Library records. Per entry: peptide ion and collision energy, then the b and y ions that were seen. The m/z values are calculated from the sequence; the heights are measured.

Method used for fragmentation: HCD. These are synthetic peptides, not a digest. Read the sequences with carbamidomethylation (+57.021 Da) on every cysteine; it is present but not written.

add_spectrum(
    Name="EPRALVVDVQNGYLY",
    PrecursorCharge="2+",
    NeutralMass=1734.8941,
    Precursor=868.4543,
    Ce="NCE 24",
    ions=[(182.081, 15, "y1"), (295.165, 100, "y2"), (383.204, 4, "b3"), (440.748, 2, "b8(2+)"), (454.241, 3, "b4"), (458.229, 12, "y3"), (490.282, 8, "b9(2+)"), (515.250, 4, "y4"), (554.311, 11, "b10(2+)"), (567.325, 17, "b5"), (611.333, 15, "b11(2+)"), (629.293, 10, "y5"), (639.844, 72, "b12(2+)"), (666.393, 45, "b6"), (721.375, 66, "b13(2+)"), (755.407, 6, "y13(2+)"), (757.352, 16, "y6"), (765.462, 69, "b7"), (777.917, 56, "b14(2+)"), (803.933, 3, "y14(2+)"), (856.420, 4, "y7"), (880.489, 41, "b8"), (971.447, 6, "y8"), (979.557, 64, "b9"), (1070.515, 4, "y9"), (1107.616, 77, "b10"), (1169.584, 2, "y10"), (1221.659, 14, "b11"), (1278.680, 18, "b12"), (1441.743, 31, "b13")]
)

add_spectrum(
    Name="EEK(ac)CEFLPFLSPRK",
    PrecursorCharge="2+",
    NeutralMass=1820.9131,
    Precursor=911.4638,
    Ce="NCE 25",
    ions=[(400.267, 20, "y3"), (429.198, 16, "b3"), (487.299, 27, "y4"), (600.383, 5, "y5"), (782.421, 38, "y12(2+)"), (844.504, 100, "y7"), (846.943, 5, "y13(2+)"), (865.340, 14, "b6"), (957.588, 21, "y8"), (978.424, 32, "b7"), (1104.656, 20, "y9"), (1233.699, 16, "y10"), (1393.730, 23, "y11")]
)

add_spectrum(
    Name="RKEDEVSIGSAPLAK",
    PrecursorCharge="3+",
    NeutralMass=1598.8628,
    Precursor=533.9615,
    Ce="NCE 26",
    ions=[(147.113, 2, "y1"), (218.150, 2, "y2"), (265.140, 3, "b4(2+)"), (329.661, 3, "b5(2+)"), (378.734, 7, "y8(2+)"), (379.196, 17, "b6(2+)"), (422.250, 3, "y9(2+)"), (422.712, 17, "b7(2+)"), (428.287, 11, "y4"), (479.254, 14, "b8(2+)"), (499.324, 5, "y5"), (507.764, 3, "b9(2+)"), (529.273, 4, "b4"), (586.356, 16, "y6"), (586.799, 2, "b11(2+)"), (643.377, 100, "y7"), (658.315, 8, "b5"), (756.461, 17, "y8"), (843.493, 25, "y9"), (844.416, 13, "b7")]
)